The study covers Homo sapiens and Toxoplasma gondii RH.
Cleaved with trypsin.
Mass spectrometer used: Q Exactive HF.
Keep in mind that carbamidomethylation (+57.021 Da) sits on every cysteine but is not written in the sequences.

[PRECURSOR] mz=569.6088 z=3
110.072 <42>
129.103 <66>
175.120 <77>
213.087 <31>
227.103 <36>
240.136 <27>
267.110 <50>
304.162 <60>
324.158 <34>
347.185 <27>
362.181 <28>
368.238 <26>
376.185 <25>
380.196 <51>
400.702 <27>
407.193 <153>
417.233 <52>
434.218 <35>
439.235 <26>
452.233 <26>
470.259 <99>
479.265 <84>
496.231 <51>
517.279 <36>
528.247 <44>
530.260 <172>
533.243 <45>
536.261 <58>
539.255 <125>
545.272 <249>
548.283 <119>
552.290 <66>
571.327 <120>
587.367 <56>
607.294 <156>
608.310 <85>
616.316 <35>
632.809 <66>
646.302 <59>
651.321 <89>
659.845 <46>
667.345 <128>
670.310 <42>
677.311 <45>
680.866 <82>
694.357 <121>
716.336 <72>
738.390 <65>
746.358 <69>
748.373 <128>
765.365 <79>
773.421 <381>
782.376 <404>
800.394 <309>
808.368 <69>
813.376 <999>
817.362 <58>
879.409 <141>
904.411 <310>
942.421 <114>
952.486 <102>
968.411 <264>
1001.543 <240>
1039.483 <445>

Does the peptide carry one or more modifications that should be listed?
Reportable modification: yes; oxidation on M6.

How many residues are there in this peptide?
14 residues in total.

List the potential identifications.
HEIVEM(ox)GIDKYNDK (near certain)

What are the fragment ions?
782.376 = y6, 748.373 = b7-CH4SO, 667.345 = y5, 539.255 = y4, 952.486 = y8, 608.310 = b5, 479.265 = b4, 129.103 = y1-H2O, 380.196 = b3, 267.110 = b2, 110.072 = imm(H), 362.181 = b3-H2O, 240.136 = b4^2, 376.185 = y3

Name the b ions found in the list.
b2, b3, b4 and b5.

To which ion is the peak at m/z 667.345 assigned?
The identity of the m/z 667.345 peak is y5: the last 5 residues (KYNDK), charge 1+.

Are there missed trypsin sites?
1 missed, following K10.